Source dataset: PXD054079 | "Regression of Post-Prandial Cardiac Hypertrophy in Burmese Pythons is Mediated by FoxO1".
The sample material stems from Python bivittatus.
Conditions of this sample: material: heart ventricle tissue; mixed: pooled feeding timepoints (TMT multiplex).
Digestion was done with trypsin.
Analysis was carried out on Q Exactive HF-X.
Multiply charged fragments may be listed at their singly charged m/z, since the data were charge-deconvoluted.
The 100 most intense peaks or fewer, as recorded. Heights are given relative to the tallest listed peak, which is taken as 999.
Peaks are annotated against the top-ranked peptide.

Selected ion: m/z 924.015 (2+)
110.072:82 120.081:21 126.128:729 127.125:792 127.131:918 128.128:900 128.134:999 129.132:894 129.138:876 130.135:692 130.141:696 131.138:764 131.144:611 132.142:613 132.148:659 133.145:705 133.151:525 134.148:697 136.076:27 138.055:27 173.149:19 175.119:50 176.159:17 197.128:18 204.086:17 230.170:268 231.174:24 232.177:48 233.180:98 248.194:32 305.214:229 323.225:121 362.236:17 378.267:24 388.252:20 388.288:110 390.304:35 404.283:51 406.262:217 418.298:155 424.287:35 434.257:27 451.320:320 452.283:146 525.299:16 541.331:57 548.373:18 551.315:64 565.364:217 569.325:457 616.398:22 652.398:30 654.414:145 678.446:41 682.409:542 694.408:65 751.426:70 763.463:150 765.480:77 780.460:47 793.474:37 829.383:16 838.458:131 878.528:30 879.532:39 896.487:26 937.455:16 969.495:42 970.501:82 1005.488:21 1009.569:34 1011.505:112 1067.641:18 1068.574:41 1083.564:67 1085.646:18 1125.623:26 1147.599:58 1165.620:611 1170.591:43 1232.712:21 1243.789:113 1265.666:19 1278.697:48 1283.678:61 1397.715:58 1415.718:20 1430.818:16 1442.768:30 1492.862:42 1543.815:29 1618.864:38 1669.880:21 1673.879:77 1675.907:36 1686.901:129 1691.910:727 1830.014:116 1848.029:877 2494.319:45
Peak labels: 126.128 reporter, 127.125 reporter, 127.131 reporter, 128.128 reporter, 128.134 reporter, 129.132 reporter, 129.138 reporter, 130.135 reporter, 130.141 reporter, 131.138 reporter, 131.144 reporter, 132.142 reporter, 132.148 reporter, 133.145 reporter, 133.151 reporter, 134.148 reporter, 136.076 immonium Y, 305.214 intact tag, 378.267 a1+, 406.262 b1+, 451.320 y1+, 541.331 a2+, 551.315 b2-H2O+, 565.364 y2+, 569.325 b2+, 654.414 a3+, 682.409 b3+, 694.408 y3+, 751.426 y4+, 838.458 y5+, 878.528 b5+, 969.495 y6+, 1009.569 b6+, 1068.574 y7+, 1147.599 y8-H2O+, 1165.620 y8+, 1278.697 y9+
Match: (+304.21)-TYIPVMSGENK(+304.21)
Conf.: confident
Lower-ranked matches: n/a
Mods: a TMTpro tag on the N-terminus and a TMTpro tag on K11
Theoretical neutral mass: 1846.0156 Da
Explained intensity: 76%
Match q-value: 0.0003
Observed mass: 1846.015 Da
Order not shown by the fragments: none